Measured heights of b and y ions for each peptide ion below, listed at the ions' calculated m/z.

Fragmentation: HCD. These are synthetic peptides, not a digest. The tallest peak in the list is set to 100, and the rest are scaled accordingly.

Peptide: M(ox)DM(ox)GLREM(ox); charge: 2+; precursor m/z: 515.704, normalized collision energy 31
> 166.053 18 <y(1)>
> 263.070 32 <b(2)>
> 295.096 7 <y(2)>
> 384.673 12 <y(6)++>
> 410.105 8 <b(3)>
> 433.181 14 <b(7)++>
> 442.186 7 <y(7)++>
> 451.197 45 <y(3)>
> 467.126 6 <b(4)>
> 564.281 22 <y(4)>
> 621.302 100 <y(5)>
> 768.338 32 <y(6)>
> 883.365 22 <y(7)>

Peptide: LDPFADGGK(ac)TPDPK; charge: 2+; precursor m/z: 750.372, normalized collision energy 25
> 229.118 2 <b(2)>
> 244.166 21 <y(2)>
> 326.171 2 <b(3)>
> 456.245 5 <y(4)>
> 473.239 2 <b(4)>
> 544.277 8 <b(5)>
> 557.293 4 <y(5)>
> 636.317 100 <y(12)++>
> 659.304 1 <b(6)>
> 693.830 6 <y(13)++>
> 716.325 1 <b(7)>
> 727.398 1 <y(6)>
> 784.420 2 <y(7)>
> 841.441 8 <y(8)>
> 943.452 2 <b(9)>
> 956.468 17 <y(9)>
> 1027.505 15 <y(10)>
> 1044.500 3 <b(10)>
> 1174.574 4 <y(11)>
> 1256.579 4 <b(12)>
> 1271.627 4 <y(12)>

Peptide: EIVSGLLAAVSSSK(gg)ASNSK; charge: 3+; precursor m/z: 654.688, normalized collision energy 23
> 147.113 1 <y(1)>
> 234.145 2 <y(2)>
> 243.134 20 <b(2)>
> 342.202 4 <b(3)>
> 348.188 1 <y(3)>
> 418.217 1 <y(7)++>
> 429.234 2 <b(4)>
> 435.220 4 <y(4)>
> 461.733 3 <y(8)++>
> 505.249 4 <y(9)++>
> 506.257 4 <y(5)>
> 554.783 4 <y(10)++>
> 590.302 8 <y(11)++>
> 599.340 1 <b(6)>
> 625.820 19 <y(12)++>
> 682.362 31 <y(13)++>
> 738.904 10 <y(14)++>
> 748.395 2 <y(6)>
> 767.415 43 <y(15)++>
> 810.931 100 <y(16)++>
> 835.427 3 <y(7)>
> 860.465 58 <y(17)++>
> 922.459 4 <y(8)>
> 1009.491 12 <y(9)>
> 1108.559 4 <y(10)>
> 1179.596 4 <y(11)>
> 1250.634 3 <y(12)>

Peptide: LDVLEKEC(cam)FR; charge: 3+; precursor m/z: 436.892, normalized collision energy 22
> 175.119 1 <y(1)>
> 229.118 26 <b(2)>
> 328.187 6 <b(3)>
> 370.181 5 <y(5)++>
> 434.703 14 <y(6)++>
> 482.218 3 <y(3)>
> 491.245 49 <y(7)++>
> 540.779 100 <y(8)++>
> 598.292 100 <y(9)++>
> 611.261 5 <y(4)>
> 739.356 4 <y(5)>
> 868.398 5 <y(6)>
> 981.482 1 <y(7)>

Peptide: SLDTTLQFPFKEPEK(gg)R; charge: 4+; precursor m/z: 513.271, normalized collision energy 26
> 201.123 20 <b(2)>
> 316.150 4 <b(3)>
> 322.180 5 <y(4)++>
> 382.208 17 <y(8)+++>
> 417.198 3 <b(4)>
> 417.257 3 <y(2)>
> 431.231 5 <y(9)+++>
> 450.749 5 <y(6)++>
> 511.612 1 <y(11)+++>
> 518.246 6 <b(5)>
> 524.283 6 <y(7)++>
> 545.295 3 <y(12)+++>
> 546.299 1 <y(3)>
> 572.809 100 <y(8)++>
> 578.977 2 <y(13)+++>
> 617.320 3 <y(14)+++>
> 631.330 7 <b(6)>
> 643.352 13 <y(4)>
> 646.343 48 <y(9)++>
> 710.373 23 <y(10)++>
> 759.388 9 <b(7)>
> 766.915 13 <y(11)++>
> 772.395 6 <y(5)>
> 817.438 21 <y(12)++>
> 900.490 3 <y(6)>
> 906.457 1 <b(8)>
> 1144.611 1 <y(8)>

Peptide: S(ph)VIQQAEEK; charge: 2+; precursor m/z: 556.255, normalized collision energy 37
> 147.113 30 <y(1)>
> 267.074 20 <b(2)>
> 276.155 49 <y(2)>
> 380.158 8 <b(3)>
> 405.198 19 <y(3)>
> 423.222 7 <y(7)++>
> 476.235 69 <y(4)>
> 604.294 69 <y(5)>
> 732.352 100 <y(6)>
> 845.436 80 <y(7)>
> 944.505 5 <y(8)>

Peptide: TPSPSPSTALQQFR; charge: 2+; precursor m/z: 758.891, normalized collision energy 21
> 175.119 3 <y(1)>
> 199.108 22 <b(2)>
> 286.140 16 <b(3)>
> 322.187 3 <y(2)>
> 383.193 1 <b(4)>
> 450.246 4 <y(3)>
> 470.225 16 <b(5)>
> 524.283 10 <y(9)++>
> 567.799 4 <y(10)++>
> 578.305 6 <y(4)>
> 616.325 66 <y(11)++>
> 659.841 100 <y(12)++>
> 691.389 4 <y(5)>
> 708.367 24 <y(13)++>
> 755.357 1 <b(8)>
> 762.426 4 <y(6)>
> 826.394 3 <b(9)>
> 863.473 3 <y(7)>
> 939.478 3 <b(10)>
> 950.505 1 <y(8)>
> 1047.558 25 <y(9)>
> 1067.537 3 <b(11)>
> 1134.590 4 <y(10)>
> 1195.595 1 <b(12)>
> 1231.643 25 <y(11)>
> 1318.675 13 <y(12)>

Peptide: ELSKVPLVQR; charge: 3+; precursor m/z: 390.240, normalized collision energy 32
> 175.119 24 <y(1)>
> 201.627 2 <y(3)++>
> 243.134 1 <b(2)>
> 303.178 43 <y(2)>
> 306.695 11 <y(5)++>
> 402.246 100 <y(3)>
> 458.261 1 <b(4)>
> 515.330 40 <y(4)>
> 557.329 3 <b(5)>
> 612.383 67 <y(5)>
> 654.382 1 <b(6)>
> 711.451 10 <y(6)>

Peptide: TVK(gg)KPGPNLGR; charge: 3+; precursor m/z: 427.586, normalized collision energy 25
> 201.123 14 <b(2)>
> 232.140 1 <y(2)>
> 278.664 2 <y(5)++>
> 345.224 1 <y(3)>
> 355.701 5 <y(7)++>
> 419.748 16 <y(8)++>
> 443.261 3 <b(3)>
> 459.267 2 <y(4)>
> 525.309 1 <b(9)++>
> 540.817 100 <y(9)++>
> 556.320 2 <y(5)>
> 590.352 10 <y(10)++>
> 613.342 3 <y(6)>
> 710.394 35 <y(7)>
> 838.489 1 <y(8)>

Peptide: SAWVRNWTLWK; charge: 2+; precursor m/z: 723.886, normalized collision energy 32
> 147.113 48 <y(1)>
> 333.192 78 <y(2)>
> 345.156 9 <b(3)>
> 446.276 12 <y(3)>
> 501.251 4 <b(8)++>
> 547.324 7 <y(4)>
> 644.851 13 <y(9)++>
> 714.368 7 <b(6)>
> 900.448 10 <b(7)>
> 1001.495 33 <b(8)>
> 1003.547 6 <y(7)>
> 1114.579 100 <b(9)>
> 1300.659 31 <b(10)>

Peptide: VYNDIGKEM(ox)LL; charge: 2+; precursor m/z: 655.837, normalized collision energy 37
> 132.102 21 <y(1)>
> 245.186 30 <y(2)>
> 263.139 100 <b(2)>
> 325.183 9 <y(5)++>
> 377.182 22 <b(3)>
> 392.221 15 <y(3)>
> 410.236 9 <y(7)++>
> 460.230 5 <b(8)++>
> 492.209 50 <b(4)>
> 649.359 20 <y(5)>
> 706.380 85 <y(6)>
> 790.409 6 <b(7)>
> 819.464 34 <y(7)>
> 919.452 18 <b(8)>
> 934.491 19 <y(8)>
> 1048.534 27 <y(9)>
> 1066.487 10 <b(9)>